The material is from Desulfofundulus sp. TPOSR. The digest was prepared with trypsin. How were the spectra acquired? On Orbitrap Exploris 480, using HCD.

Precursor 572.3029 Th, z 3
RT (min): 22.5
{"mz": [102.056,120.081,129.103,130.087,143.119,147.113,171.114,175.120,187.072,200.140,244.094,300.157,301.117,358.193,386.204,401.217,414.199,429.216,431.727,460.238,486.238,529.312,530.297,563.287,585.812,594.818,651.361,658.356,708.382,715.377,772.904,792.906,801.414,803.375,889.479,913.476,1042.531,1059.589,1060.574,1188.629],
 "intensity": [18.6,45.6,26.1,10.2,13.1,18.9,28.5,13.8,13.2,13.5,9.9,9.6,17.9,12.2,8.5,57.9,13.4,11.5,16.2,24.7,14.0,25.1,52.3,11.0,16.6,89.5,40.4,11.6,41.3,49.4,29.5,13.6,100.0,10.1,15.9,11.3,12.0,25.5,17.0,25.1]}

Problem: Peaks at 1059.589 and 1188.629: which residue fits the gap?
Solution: The gap equals 129.040 and corresponds to glutamate (E), which has a residue mass of 129.043.

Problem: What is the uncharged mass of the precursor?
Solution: Using (m/z − 1.00728) × 3, the mass is 1713.887 Da.

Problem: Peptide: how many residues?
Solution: It contains 16 residues.

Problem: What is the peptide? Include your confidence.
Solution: LGENIEGLSVREAAEK, good, 90%

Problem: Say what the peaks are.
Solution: Imm-E = 102.056; y1-H2O = 129.103; y1-NH3 = 130.087; a2 = 143.119; y1 = 147.113; b2 = 171.114; int. GE = 187.072; int. EN = 244.094; b3 = 300.157; int. GEN = 301.117; a4 = 386.204; b4 = 414.199; y10^2+ = 530.297; y11-H2O^2+ = 585.812; y11^2+ = 594.818; y12^2+ = 651.361; y13^2+ = 708.382; y14^2+ = 772.904; y15-NH3^2+ = 792.906; y15^2+ = 801.414; y8 = 889.479; b9 = 913.476; y10 = 1059.589; y11 = 1188.629